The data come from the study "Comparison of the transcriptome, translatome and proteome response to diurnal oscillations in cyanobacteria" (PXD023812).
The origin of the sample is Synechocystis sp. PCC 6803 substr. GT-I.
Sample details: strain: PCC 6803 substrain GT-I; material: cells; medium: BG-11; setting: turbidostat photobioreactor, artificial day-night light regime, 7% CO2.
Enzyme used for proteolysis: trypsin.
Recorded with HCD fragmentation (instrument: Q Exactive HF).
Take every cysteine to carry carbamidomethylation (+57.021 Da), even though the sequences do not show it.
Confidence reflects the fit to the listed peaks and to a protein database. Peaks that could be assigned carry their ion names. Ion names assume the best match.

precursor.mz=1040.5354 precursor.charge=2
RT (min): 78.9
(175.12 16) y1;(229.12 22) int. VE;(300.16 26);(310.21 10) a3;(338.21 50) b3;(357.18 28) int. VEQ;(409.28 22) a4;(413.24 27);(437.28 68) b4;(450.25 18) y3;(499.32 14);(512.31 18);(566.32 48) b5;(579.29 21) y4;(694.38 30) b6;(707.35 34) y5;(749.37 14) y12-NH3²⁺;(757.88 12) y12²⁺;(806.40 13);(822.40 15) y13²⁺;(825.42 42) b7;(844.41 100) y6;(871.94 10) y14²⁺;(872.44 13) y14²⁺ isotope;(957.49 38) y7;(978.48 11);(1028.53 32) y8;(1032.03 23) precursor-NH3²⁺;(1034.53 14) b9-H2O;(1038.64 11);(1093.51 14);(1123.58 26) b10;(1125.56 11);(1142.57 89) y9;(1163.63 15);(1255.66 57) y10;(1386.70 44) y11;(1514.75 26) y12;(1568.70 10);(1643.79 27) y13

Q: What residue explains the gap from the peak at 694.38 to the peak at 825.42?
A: Taking the difference yields 131.04, in agreement with methionine (M), residue mass 131.04.

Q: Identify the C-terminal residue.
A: Arginine, i.e. R.

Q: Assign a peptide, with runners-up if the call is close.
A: (pyro)-QIIVEQMINAIHQEFQR 99%